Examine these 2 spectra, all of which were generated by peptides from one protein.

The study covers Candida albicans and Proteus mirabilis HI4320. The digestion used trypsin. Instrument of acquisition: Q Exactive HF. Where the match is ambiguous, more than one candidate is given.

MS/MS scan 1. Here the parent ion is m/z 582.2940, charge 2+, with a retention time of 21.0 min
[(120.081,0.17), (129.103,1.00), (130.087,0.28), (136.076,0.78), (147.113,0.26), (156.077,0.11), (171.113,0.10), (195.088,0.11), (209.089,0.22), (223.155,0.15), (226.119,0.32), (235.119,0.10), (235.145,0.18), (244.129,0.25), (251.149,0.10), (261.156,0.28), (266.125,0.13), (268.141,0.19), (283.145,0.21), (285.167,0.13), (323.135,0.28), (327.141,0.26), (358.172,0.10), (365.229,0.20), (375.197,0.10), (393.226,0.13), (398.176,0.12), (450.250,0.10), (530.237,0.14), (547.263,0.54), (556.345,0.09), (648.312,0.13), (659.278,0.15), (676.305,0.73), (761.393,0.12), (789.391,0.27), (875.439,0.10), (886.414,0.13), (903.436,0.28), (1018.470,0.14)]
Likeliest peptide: QRFDELNNK
How sure: 99%
Peak annotations: F immonium at 120.08, y1-H2O at 129.10, y1-NH3 at 130.09, y1 at 147.11, y2-NH3 at 244.13, y2 at 261.16, b2-NH3 at 268.14, b2 at 285.17, y3-NH3 at 358.17, y3 at 375.20, b4-NH3 at 530.24, b4 at 547.26, a5 at 648.31, b5-NH3 at 659.28, b5 at 676.31, a6 at 761.39, b6 at 789.39, a7 at 875.44, b7-NH3 at 886.41, b7 at 903.44

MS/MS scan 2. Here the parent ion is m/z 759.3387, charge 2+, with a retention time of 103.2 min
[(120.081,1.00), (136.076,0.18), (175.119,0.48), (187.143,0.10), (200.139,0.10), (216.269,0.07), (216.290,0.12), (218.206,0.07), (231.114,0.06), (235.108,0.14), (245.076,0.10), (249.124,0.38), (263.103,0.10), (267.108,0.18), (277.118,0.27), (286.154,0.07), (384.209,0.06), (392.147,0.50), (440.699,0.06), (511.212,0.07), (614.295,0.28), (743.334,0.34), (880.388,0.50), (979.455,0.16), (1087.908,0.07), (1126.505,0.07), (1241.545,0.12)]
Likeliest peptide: FEDFVHEFYER
How sure: 99%
Peak annotations: F immonium at 120.08, Y immonium at 136.08, y1 at 175.12, int. DF-CO at 235.11, int. ED at 245.08, a2 at 249.12, int. DF at 263.10, int. HE at 267.11, b2 at 277.12, y2-H2O at 286.15, b3 at 392.15, y6++ at 440.70, y4 at 614.30, y5 at 743.33, y6 at 880.39, y7 at 979.46, y9 at 1241.55

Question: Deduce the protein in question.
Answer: Queuine tRNA-ribosyltransferase (tgt, B4EU13, Proteus mirabilis).

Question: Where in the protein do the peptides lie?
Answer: QRFDELNNK (171-179), FEDFVHEFYER (354-364).

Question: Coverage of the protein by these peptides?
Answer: Together they cover 20 out of 380 residues (5%).